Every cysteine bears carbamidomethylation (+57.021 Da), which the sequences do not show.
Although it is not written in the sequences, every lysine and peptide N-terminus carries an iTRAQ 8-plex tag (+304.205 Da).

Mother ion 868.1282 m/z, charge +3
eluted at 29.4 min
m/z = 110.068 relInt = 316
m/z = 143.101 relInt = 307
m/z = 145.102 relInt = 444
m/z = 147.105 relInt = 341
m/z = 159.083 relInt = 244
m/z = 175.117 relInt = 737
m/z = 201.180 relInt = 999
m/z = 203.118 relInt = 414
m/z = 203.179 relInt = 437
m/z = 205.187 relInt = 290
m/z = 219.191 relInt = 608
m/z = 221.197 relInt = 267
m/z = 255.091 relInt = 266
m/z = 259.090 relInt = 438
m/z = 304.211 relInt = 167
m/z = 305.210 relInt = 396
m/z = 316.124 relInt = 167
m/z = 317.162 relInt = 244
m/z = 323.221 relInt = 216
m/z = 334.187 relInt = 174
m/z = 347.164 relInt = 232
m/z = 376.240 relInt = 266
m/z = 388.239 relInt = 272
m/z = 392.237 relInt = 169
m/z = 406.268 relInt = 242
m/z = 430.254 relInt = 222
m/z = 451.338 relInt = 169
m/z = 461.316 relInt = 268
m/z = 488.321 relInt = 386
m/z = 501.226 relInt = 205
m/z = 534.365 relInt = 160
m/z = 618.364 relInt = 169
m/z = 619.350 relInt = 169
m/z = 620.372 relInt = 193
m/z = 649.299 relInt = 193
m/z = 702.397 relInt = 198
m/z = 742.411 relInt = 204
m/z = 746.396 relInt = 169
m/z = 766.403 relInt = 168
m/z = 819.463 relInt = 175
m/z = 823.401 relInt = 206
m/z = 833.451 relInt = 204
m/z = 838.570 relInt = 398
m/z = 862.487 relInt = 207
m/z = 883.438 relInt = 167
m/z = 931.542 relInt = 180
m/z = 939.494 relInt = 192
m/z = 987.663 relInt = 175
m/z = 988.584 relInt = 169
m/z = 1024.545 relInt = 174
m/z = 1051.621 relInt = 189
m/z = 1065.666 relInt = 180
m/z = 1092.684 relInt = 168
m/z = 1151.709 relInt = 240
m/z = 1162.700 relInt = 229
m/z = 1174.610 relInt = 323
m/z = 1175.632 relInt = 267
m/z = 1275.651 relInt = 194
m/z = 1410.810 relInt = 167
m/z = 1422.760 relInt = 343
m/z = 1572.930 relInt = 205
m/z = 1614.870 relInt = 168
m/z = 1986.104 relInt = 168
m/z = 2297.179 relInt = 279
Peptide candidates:
1. TKPSASFTGEEIEELTVR | 0.99
PTMs: only the fixed ones | Molecular formula: C100[13C]14H188N28[15N]2O38 | Precursor mass error: -18.6 ppm | Matched intensity: 21% | Backbone bonds with an ion: 10 of 17 | Organism: Arachis hypogaea
Assignments: y1 = 175.117; b1 = 406.268; y7^2 = 430.254; y4 = 488.321; y6 = 746.396; b2 = 838.570; precursor-17^3 = 862.487; b6-18 = 1162.700; y10 = 1174.610; y11 = 1275.651; b8-18 = 1410.810; b10 = 1614.870; b13 = 1986.104

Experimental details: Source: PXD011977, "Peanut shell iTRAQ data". This one is from Arachis hypogaea. Recorded for this sample: run type: fraction series; material: shell; extract: high-pH reversed-phase peptide fraction; itraq channels: mixed treatment conditions. Digestion was done with trypsin. What were the spectra measured on? TripleTOF 5600.